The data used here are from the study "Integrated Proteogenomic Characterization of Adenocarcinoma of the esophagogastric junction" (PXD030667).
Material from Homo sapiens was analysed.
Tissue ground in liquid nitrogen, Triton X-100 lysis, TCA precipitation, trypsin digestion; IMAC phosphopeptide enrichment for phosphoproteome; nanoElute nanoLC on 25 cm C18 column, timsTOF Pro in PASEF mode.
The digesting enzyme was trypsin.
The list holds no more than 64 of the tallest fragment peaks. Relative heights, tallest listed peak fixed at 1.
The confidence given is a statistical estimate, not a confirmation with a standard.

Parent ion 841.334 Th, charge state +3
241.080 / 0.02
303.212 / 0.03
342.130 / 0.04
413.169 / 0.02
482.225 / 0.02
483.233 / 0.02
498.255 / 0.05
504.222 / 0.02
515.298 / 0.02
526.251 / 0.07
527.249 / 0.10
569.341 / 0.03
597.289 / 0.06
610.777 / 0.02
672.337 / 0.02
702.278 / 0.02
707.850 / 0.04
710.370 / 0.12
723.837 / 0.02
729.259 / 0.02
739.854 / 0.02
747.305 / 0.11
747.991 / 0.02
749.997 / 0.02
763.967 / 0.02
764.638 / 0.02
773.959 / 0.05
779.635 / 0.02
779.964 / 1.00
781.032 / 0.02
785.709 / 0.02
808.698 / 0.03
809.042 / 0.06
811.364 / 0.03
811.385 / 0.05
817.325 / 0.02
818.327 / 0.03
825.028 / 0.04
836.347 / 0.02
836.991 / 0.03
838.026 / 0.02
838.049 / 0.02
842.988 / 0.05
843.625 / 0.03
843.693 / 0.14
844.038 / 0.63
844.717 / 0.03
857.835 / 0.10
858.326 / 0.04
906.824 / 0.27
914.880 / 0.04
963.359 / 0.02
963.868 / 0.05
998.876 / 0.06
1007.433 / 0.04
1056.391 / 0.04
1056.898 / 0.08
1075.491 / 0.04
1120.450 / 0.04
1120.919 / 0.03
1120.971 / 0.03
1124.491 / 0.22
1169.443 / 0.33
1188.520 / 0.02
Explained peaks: y2 at 303.212, internal PED at 342.130, a5 at 498.255, y4 at 515.298, b5 at 526.251, b6 at 597.289, b7 at 710.370, y12++ at 729.259, y20+++ at 779.964, y15-H3PO4++ at 857.835, y15++ at 906.824, y16++ at 963.359, y16++ isotope at 963.868, y17++ at 998.876, y18++ at 1056.391, y18++ isotope at 1056.898, y20-H3PO4++ at 1120.450, y19++ at 1120.919, y20++ at 1169.443
First choice: AIPEDAIPEES(+79.97)GDEDEDDPDKR [0.90]
Molecular formula: C99H153N26O49P | Monoisotopic mass: 2521.0017 Da | Taxon: Homo sapiens | Neutral mass: 2520.980 Da | Specificity: one end was not made by the enzyme | Residues whose order the peaks leave open: A1-I2, P8-E10, S11-D18, P19-D20, K21-R22